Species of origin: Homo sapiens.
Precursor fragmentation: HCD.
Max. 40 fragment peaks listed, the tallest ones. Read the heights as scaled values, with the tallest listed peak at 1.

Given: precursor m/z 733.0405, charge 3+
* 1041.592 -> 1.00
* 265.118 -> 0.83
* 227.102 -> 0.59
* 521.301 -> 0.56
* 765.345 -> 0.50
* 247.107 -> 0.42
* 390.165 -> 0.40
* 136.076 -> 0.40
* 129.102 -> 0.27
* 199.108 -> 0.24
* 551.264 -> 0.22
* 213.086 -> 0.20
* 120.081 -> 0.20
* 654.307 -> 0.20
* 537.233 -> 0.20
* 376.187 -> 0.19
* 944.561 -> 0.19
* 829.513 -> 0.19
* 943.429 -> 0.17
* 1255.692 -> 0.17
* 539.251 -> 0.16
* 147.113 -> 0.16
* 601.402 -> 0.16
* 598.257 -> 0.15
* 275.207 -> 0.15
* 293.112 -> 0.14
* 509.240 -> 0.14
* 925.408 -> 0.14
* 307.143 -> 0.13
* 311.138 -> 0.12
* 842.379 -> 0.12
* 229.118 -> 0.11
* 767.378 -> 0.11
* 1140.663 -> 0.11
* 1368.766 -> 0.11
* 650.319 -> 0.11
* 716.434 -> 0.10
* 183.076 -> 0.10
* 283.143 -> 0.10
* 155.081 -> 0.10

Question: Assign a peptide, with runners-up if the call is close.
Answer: EYPEYFLDVPDLDNVIKK
Certainty: confident

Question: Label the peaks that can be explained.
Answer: 147.113 [y1 +K] | 275.207 [y2 +K] | 601.402 [y5 +NVI] | 716.434 [y6 +D] | 829.513 [y7 +L] | 1041.592 [y9 +PD] | 521.301 [y9 2+] | 1140.663 [y10 +V] | 1255.692 [y11 +D] | 1368.766 [y12 +L] | 293.112 [b2 +EY] | 390.165 [b3 +P] | 129.102 [y1-H2O] | 265.118 [a2] | 199.108 [internal PE-CO] | 213.086 [internal PD] | 227.102 [internal PE] | 229.118 [internal LD] | 283.143 [internal YF-CO] | 311.138 [internal YF] | 376.187 [internal FLD] | 537.233 [internal PEYF] | 539.251 [internal YFLD] | 650.319 [internal PEYFL] | 654.307 [internal PDLDNV] | 765.345 [internal PEYFLD] | 120.081 [immonium F] | 136.076 [immonium Y]

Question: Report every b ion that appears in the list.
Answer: b2 and b3.

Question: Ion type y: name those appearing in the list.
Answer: y1, y2, y5, y6, y7, y9, y10, y11 and y12.

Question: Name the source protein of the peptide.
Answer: Very-long-chain 3-oxoacyl-CoA reductase (HSD17B12, Q53GQ0), residues 139 to 156.